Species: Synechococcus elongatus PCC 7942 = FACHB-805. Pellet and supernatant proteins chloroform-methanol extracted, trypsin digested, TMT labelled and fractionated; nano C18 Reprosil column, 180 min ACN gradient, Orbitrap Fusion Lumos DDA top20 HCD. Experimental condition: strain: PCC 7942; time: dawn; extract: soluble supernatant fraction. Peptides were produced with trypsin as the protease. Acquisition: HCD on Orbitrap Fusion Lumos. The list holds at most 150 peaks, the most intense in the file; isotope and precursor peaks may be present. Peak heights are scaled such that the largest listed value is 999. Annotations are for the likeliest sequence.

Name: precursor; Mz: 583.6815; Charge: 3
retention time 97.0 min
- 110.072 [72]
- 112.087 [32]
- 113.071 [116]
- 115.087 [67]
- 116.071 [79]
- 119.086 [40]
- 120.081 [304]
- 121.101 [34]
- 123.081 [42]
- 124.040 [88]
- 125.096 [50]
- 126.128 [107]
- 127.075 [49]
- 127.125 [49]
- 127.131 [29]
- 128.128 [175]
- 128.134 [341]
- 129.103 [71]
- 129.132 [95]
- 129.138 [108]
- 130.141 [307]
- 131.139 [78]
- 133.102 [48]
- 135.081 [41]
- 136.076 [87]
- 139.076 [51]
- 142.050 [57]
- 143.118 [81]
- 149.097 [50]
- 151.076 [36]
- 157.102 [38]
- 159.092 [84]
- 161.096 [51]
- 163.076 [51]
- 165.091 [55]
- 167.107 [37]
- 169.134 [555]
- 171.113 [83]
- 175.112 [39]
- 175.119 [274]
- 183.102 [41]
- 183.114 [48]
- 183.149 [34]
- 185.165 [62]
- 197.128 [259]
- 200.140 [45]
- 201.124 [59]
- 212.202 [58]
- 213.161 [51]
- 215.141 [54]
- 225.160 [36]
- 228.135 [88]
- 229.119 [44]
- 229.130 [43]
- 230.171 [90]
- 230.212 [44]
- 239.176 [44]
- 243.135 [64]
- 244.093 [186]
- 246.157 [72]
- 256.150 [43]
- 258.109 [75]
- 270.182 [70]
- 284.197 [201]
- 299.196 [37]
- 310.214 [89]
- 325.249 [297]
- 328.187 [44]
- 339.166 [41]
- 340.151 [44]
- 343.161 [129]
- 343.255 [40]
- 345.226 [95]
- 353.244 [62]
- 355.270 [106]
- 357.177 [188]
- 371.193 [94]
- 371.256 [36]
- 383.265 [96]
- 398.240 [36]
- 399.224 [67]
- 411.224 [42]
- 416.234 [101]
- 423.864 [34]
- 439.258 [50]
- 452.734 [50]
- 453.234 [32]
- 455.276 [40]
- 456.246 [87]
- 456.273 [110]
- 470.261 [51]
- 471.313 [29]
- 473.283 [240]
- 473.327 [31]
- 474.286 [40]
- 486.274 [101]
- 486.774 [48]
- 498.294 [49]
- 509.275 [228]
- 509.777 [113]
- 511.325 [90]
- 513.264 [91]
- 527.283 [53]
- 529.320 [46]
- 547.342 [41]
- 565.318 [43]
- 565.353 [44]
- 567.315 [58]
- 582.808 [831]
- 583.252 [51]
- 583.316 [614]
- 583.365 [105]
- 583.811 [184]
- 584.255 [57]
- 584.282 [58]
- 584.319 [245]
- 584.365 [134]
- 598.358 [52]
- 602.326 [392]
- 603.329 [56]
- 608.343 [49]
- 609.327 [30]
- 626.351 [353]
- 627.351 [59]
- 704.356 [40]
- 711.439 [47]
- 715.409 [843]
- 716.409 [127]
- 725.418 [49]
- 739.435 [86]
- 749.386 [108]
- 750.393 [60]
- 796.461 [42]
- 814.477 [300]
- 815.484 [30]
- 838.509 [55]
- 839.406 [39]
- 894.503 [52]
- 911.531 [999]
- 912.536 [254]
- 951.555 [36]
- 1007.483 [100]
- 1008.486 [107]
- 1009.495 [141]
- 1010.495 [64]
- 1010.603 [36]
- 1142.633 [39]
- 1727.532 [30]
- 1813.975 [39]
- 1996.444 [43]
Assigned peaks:
| m/z | ion |
|---|---|
| 112.087 | immonium R-NH3 |
| 126.128 | reporter ion |
| 127.125 | reporter ion |
| 127.131 | reporter ion |
| 128.128 | reporter ion |
| 128.134 | reporter ion |
| 129.132 | reporter ion |
| 129.138 | reporter ion |
| 130.141 | reporter ion |
| 131.139 | reporter ion |
| 143.118 | a2 |
| 169.134 | internal-VP-CO |
| 171.113 | b2 |
| 175.119 | y1 |
| 185.165 | internal-LV-CO |
| 197.128 | internal-VP |
| 200.140 | internal-VQ-CO |
| 201.124 | internal-DL-CO |
| 213.161 | internal-LV |
| 215.141 | internal-LE-CO |
| 228.135 | internal-VQ |
| 229.119 | internal-DL |
| 229.130 | y2-NH3 |
| 243.135 | internal-LE |
| 244.093 | internal-QD |
| 246.157 | y2 |
| 258.109 | internal-EQ |
| 270.182 | internal-GLV |
| 284.197 | b3 |
| 310.214 | internal-LVP |
| 328.187 | internal-DLV |
| 343.161 | internal-VQD |
| 345.226 | y3 |
| 355.270 | a4 |
| 357.177 | internal-QDL |
| 371.193 | internal-LEQ |
| 383.265 | b4 |
| 398.240 | internal-GLVQ |
| 439.258 | internal-PVLE |
| 455.276 | y4-H2O |
| 456.246 | internal-LVQD |
| 456.273 | y8²⁺ |
| 470.261 | internal-VLEQ |
| 473.283 | y4 |
| 474.286 | y4+i |
| 511.325 | b5 |
| 567.315 | internal-PVLEQ |
| 598.358 | a6 |
| 602.326 | y5 |
| 603.329 | y5+i |
| 608.343 | b6-H2O |
| 609.327 | b6-NH3 |
| 626.351 | b6 |
| 627.351 | b6+i |
| 711.439 | a7 |
| 715.409 | y6 |
| 716.409 | y6+i |
| 739.435 | b7 |
| 796.461 | y7-H2O |
| 814.477 | y7 |
| 815.484 | y7+i |
| 838.509 | b8 |
| 894.503 | y8-NH3 |
| 911.531 | y8 |
| 912.536 | y8+i |
| 1010.603 | y9 |
Top candidate: IGLVQDLVPVLEQVAR
Confidence: secure, 99%
Next best: none in contention
Mass error: +1.7 ppm
Neutral mass: 1748.023 Da